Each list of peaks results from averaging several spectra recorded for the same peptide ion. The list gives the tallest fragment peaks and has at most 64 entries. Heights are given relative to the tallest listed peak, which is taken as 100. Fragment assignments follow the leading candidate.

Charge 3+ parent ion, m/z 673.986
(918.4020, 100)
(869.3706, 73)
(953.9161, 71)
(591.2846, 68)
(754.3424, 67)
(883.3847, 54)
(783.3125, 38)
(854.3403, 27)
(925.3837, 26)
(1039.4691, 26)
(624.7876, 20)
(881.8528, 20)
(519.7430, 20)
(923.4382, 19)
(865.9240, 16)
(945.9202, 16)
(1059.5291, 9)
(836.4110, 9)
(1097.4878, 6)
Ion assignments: y5 (591.2846), y6 (754.3424), y7 (869.3706), y9 (1097.4878), y16++ (918.4020), y17++ (953.9161), b8 (836.4110), b9 (923.4382), b10++ (519.7430), b12-H2O++ (624.7876)
Peptide candidates:
1. LAAPRPDDSDLDYNGC[Carbamidomethyl]LK	probable
PTMs: carbamidomethylation on C16
Chemical formula: C85H134N24O31S
Order not fixed by the main ion series: A3-D8, N14-K18

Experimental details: Sample: Zea mays. Ion dissociation was performed by CID.